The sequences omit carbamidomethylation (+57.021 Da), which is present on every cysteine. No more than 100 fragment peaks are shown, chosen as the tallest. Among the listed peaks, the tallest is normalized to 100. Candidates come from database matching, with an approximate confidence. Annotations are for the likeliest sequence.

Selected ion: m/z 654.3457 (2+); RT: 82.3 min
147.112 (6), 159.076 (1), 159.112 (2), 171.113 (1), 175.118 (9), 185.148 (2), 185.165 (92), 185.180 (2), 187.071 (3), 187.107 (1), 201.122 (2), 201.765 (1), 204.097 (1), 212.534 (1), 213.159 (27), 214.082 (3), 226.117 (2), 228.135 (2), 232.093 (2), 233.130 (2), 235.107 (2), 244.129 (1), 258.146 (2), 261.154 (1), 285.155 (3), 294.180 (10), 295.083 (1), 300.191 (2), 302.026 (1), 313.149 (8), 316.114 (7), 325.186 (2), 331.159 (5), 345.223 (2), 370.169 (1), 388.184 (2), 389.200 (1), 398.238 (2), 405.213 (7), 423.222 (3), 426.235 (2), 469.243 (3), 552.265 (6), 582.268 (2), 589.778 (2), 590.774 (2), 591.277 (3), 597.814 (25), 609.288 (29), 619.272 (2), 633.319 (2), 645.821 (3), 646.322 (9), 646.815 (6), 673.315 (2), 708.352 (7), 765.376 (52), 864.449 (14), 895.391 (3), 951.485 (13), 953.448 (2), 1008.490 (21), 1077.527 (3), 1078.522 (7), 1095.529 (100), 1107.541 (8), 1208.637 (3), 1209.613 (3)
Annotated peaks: {"y1+": 147.112, "internal GE-CO": 159.076, "internal SV-CO": 159.112, "a2+": 185.165, "internal GE": 187.071, "internal SV": 187.107, "internal IS": 201.122, "b2+": 213.159, "internal SGS-H2O": 214.082, "internal GSV-H2O": 226.117, "internal SGS": 232.093, "internal GSV": 244.129, "internal ISG": 258.146, "y2+": 294.180, "b3+": 300.191, "internal GEE": 316.114, "internal SGSV": 331.159, "y3-H2O+": 405.213, "y3+": 423.222, "b5-H2O+": 426.235, "y4+": 552.265, "y5-H2O+": 591.277, "y5+": 609.288, "precursor-NH3++": 645.821, "y6+": 708.352, "y7+": 765.376, "y8+": 864.449, "y9+": 951.485, "y10+": 1008.490, "y11-H2O+": 1077.527, "y11+": 1095.529}
Leading candidate: VISGSVGVGEEFK [99%]
Chemical formula: C58H94N14O20
Calculated monoisotopic mass: 1306.6769 Da
Precursor error: -0.0 ppm
Cleavages seen: 11 of 12
Protein match: Guanosine monophosphate reductase (B9G79_10140, A0A1Z3N8V4)
Position in protein: 99-111

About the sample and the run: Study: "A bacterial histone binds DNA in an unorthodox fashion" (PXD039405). The digest was prepared with trypsin. Fragmentation by HCD.